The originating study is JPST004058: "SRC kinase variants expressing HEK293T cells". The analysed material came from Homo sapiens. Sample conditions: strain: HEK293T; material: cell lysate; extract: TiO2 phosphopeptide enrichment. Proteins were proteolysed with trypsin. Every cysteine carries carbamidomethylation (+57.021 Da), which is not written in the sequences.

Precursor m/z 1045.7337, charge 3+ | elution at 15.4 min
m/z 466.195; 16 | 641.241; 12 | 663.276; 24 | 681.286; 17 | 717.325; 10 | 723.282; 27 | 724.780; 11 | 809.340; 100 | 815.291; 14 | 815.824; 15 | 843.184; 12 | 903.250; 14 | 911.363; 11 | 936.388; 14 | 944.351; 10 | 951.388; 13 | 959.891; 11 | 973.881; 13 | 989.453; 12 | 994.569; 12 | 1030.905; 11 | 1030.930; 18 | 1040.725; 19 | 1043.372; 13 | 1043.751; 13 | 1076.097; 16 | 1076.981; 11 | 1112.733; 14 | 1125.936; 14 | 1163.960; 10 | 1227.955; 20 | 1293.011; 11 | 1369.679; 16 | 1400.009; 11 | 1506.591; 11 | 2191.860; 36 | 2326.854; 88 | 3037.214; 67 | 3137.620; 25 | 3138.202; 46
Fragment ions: y6 at 641.241, y8 +SS at 815.291, y9 +E at 944.351, y13^2+ at 723.282, y15^2+ +GQ at 815.824, y20 at 2326.854, y21^2+ +Q at 1227.955, b4 at 466.195, b6 +SQ at 681.286, b7 +Q at 809.340, b18 at 2191.860, y8-H3PO4 at 717.325, b6-H2O at 663.276
Top candidate: QSSYSQQPY(ph)NNQGQQQNMESSGS(ph)QGGR
Match probability: 80%
Observed mass: 3134.179 Da